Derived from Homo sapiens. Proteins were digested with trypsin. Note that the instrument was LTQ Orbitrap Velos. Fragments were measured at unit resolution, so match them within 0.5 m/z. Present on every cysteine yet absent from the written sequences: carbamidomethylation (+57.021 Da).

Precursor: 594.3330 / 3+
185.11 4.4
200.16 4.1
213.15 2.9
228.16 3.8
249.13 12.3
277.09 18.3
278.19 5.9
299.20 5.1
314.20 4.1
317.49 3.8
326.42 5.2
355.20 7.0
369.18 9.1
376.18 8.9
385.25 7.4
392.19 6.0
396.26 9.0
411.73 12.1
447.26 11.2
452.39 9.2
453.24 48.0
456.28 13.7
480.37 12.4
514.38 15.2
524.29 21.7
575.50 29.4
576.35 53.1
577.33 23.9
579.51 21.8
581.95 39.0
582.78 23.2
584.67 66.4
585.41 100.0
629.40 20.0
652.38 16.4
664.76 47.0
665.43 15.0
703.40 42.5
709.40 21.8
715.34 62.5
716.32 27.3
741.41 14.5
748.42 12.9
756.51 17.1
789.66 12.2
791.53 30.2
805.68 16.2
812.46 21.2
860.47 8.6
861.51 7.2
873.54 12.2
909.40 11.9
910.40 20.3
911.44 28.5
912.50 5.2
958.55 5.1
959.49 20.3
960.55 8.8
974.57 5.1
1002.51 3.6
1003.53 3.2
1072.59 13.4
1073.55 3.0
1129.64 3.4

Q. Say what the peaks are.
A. 396.26: y3, 453.24: y4, 524.29: y5, 652.38: y6, 709.40: y7, 355.20: y7++, 411.73: y8++, 748.42: y14++, 575.50: y16+++, 456.28: b5, 959.49: b9, 1072.59: b10, 1129.64: b11, 629.40: b12++, 664.76: b13++, 812.46: b8-H2O, 480.37: b9++ or y13+++, 960.55: b9 iso1, 1073.55: b10 iso1

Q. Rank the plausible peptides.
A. GLDGIK[+4.0251]ELEIGQAGSQR[+6.0201] (confidence 99%)

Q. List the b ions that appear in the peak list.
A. b5, b9, b10, b11, b12 and b13.

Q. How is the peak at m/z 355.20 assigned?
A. m/z 355.20 is assigned as y7++, that is, the last 7 residues (GQAGSQR), charge 2+.

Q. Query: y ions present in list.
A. y3, y4, y5, y6, y7, y8, y14 and y16.